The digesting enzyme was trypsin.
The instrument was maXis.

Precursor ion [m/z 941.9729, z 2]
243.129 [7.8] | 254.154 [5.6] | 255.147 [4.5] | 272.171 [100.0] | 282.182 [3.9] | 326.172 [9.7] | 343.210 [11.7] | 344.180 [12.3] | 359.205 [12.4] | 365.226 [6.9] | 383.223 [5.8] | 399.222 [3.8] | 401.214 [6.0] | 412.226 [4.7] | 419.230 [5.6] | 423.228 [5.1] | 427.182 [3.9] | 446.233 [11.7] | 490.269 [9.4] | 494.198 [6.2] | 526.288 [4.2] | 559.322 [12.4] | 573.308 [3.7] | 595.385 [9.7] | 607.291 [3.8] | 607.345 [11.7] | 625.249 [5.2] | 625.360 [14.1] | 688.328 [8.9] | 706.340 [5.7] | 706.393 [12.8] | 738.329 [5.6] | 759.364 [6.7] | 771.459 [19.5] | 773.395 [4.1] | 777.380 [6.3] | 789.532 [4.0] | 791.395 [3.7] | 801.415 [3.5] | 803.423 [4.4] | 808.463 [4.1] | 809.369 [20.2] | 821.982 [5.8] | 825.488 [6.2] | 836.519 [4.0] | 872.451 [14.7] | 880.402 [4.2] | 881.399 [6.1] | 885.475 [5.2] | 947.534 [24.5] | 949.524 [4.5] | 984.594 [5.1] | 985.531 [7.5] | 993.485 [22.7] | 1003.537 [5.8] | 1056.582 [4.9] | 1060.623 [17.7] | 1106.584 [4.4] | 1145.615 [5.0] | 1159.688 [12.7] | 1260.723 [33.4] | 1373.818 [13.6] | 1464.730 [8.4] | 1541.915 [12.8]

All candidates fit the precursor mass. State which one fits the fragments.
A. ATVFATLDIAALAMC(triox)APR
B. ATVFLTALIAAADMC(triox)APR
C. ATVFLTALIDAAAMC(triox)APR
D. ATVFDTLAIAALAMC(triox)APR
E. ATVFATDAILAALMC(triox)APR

Candidate E. The b and y ions that match come to 10 for A, 6 for B, 6 for C, 9 for D and 16 for E.

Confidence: probable
Fragment annotation:
- b3-H2O, 254.154
- y2-NH3, 255.147
- y2, 272.171
- y3, 343.210
- b4-H2O, 401.214
- b4, 419.230
- b5, 490.269
- y4, 494.198
- b6-H2O, 573.308
- y5, 625.249
- b7-H2O, 688.328
- b7, 706.340
- y6, 738.329
- b8-H2O, 759.364
- b8, 777.380
- y7, 809.369
- b9-H2O, 872.451
- y8, 880.402
- b10-H2O, 985.531
- y9, 993.485
- b10, 1003.537
- b11-H2O, 1056.582
- y10, 1106.584
- b12, 1145.615
- y14, 1464.730